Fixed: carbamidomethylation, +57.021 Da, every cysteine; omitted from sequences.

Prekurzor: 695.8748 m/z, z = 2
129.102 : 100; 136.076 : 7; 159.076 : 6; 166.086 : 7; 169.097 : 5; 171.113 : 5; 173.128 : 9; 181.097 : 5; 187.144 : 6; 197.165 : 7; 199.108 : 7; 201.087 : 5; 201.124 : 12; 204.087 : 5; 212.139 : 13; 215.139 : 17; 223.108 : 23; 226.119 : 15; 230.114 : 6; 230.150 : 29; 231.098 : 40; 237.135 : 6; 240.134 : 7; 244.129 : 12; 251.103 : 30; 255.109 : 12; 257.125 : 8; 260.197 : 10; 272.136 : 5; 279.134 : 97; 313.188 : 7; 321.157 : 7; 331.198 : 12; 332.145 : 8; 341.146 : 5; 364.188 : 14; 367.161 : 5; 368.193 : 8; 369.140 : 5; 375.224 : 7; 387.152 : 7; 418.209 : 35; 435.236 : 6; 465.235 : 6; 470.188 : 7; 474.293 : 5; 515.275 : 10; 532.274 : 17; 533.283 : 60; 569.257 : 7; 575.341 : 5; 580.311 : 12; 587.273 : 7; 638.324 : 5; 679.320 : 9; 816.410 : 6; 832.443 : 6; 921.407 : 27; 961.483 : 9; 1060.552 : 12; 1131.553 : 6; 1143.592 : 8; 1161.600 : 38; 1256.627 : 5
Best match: TKTVEEQTVDKL
Match probability: 0.99
Could also be: -
Modifications: none | Chemical formula: C59H103N15O23 | Precursor mass error: -0.1 ppm | Bonds covered: 8 of 11 | Protein match: Pseudouridylate synthase 1 homolog (pus-1, Q9XXN0) | Residues: 2-13 | Taxon: Caenorhabditis elegans | Measured neutral mass: 1389.735 Da | Residues whose order the peaks leave open: T1-K2, E6-Q7, K11-L12
Annotated peaks: y2 260.20; y3 375.22; y4 474.29; y5 575.34; y7 832.44; y8 961.48; y9 1060.55; y10 1161.60; b2 230.15; b3 331.20; b7 816.41; b10 1131.55; y10-H2O 1143.59; b2-H2O 212.14; b3-H2O 313.19

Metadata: Species of origin: Caenorhabditis elegans. Proteins were cut into peptides with chymotrypsin.